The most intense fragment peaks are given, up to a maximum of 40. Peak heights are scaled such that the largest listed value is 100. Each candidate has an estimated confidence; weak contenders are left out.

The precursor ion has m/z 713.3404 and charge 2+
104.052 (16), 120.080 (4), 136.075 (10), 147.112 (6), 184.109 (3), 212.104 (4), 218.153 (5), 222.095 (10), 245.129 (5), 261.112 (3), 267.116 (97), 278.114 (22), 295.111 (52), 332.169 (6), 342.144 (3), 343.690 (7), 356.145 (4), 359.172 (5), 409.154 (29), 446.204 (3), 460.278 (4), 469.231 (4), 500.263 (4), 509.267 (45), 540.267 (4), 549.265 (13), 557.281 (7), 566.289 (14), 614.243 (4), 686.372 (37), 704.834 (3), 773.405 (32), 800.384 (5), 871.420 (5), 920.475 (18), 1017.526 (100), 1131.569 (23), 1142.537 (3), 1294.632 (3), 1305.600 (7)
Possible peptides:
  MYNPFSPEELAK (confident)
Modifications: none; Calculated mass: 1424.6646 Da; Mass error: +1.2 ppm; Backbone bonds with an ion: 9 of 11; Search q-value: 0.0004; Source protein: Peptidase_M13_N domain-containing protein (HPBE_LOCUS21180, A0A183GFK3); Species: Heligmosomoides polygyrus; Stretches of unproven order: P7-E8, E9-L10
Annotation: 147.11 y1+, 218.15 y2+, 460.28 y4+, 686.37 y6+, 343.69 y6++, 773.41 y7+, 920.48 y8+, 1017.53 y9+, 509.27 y9++, 1131.57 y10+, 566.29 y10++, 1294.63 y11+, 295.11 b2+, 409.15 b3+, 500.26 y9-H2O++, 557.28 y10-H2O++, 267.12 a2+, 704.83 parent-NH3++, 184.11 internal NP-CO, 212.10 internal NP, 245.13 internal PF, 278.11 internal YN, 356.15 internal PEE, 359.17 internal NPF, 446.20 internal NPFS, 469.23 internal PEEL, 540.27 internal PEELA, 104.05 Imm-M, 120.08 Imm-F, 136.08 Imm-Y

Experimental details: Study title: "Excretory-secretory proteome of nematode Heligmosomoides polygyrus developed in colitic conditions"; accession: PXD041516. organism=Heligmosomoides polygyrus bakeri. The sample: material: excretory-secretory products; time: L4 stage (6 days post infection). Enzymatic digestion was performed using trypsin. The measurements were made on LTQ Orbitrap Elite.